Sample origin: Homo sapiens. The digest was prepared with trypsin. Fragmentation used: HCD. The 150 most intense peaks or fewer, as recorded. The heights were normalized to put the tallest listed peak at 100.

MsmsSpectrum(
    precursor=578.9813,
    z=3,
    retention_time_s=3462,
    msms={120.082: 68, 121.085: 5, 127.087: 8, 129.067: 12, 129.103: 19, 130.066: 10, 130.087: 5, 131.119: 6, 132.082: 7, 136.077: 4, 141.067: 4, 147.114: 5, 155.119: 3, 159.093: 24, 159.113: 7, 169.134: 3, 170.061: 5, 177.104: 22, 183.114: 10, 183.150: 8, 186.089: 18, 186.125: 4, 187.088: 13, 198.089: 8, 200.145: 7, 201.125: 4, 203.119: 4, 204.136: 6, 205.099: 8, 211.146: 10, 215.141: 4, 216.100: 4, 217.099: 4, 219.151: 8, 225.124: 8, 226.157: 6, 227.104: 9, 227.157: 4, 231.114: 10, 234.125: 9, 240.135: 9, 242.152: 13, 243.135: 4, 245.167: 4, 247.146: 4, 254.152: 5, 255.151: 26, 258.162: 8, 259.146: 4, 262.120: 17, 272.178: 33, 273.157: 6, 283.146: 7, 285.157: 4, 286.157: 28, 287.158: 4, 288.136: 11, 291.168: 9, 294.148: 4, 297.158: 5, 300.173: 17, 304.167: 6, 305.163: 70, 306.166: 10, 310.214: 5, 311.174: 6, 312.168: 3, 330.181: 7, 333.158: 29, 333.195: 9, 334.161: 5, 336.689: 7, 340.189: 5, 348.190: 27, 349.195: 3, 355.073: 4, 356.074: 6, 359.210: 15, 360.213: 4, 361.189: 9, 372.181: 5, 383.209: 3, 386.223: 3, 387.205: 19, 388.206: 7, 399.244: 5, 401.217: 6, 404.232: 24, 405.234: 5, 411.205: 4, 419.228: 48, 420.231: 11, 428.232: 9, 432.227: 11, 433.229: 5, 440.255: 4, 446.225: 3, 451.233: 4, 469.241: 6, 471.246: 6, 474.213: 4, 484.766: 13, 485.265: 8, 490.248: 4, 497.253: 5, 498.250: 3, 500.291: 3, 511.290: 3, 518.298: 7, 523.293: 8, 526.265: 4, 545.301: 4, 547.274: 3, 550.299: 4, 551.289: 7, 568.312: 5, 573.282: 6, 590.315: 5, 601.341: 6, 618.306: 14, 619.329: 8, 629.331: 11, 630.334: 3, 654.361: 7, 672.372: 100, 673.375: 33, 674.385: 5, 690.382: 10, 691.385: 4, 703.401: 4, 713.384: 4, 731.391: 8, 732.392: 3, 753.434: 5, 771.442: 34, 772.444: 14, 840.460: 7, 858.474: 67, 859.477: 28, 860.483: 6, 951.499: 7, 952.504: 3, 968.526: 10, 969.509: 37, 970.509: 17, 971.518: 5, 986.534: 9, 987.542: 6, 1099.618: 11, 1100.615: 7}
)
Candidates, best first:
  AGGFVWLQSVATVAGSGK 0.99
Mods: none | Molecular formula: C79H123N21O23 | Monoisotopic mass: 1733.9101 Da | Bonds covered: 13 of 17 | Protein match: Neuronal PAS domain-containing protein 1 (NPAS1, Q99742) | Location: 374-391 | Organism: Homo sapiens | Observed mass: 1733.922 Da
Matched peaks:
mz,ion
120.082,F immonium
121.085,F immonium iso1
129.067,b2
129.103,y1-H2O
130.087,y1-NH3
147.114,y1
159.093,W immonium
177.104,int. GF-CO
183.114,int. TV-H2O
186.089,b3
186.125,y2-H2O
198.089,int. QS-H2O
201.125,int. TV
204.136,y2
205.099,int. GF
216.100,int. QS
219.151,int. FV-CO
242.152,int. LQ
247.146,int. FV
258.162,int. VW-CO
262.120,int. GGF
272.178,int. WL-CO
273.157,y3-H2O
286.157,int. VW
287.158,int. VW iso1
291.168,y3
300.173,int. WL
304.167,int. GFV
305.163,a4
306.166,a4 iso1
330.181,y4-H2O
333.158,b4
334.161,b4 iso1
336.689,y8-H2O^2
348.190,y4
349.195,y4 iso1
361.189,int. GGFV
386.223,y9-H2O^2
399.244,int. VWL
401.217,y5-H2O
404.232,a5
405.234,a5 iso1
419.228,y5
420.231,y5 iso1
428.232,int. WLQ
432.227,b5
433.229,int. FVW
490.248,int. GFVW
500.291,y6-H2O
518.298,y6
590.315,a6
601.341,y7-H2O
618.306,b6
672.372,y8-H2O
673.375,y8-H2O iso1
674.385,y8-H2O iso2
690.382,y8
691.385,y8 iso1
703.401,a7
713.384,b7-H2O
731.391,b7
732.392,b7 iso1
771.442,y9-H2O
772.444,y9-H2O iso1
858.474,y10-H2O
859.477,y10-H2O iso1
860.483,y10-H2O iso2
986.534,y11-H2O
987.542,y11-H2O iso1
1099.618,y12-H2O
1100.615,y12-H2O iso1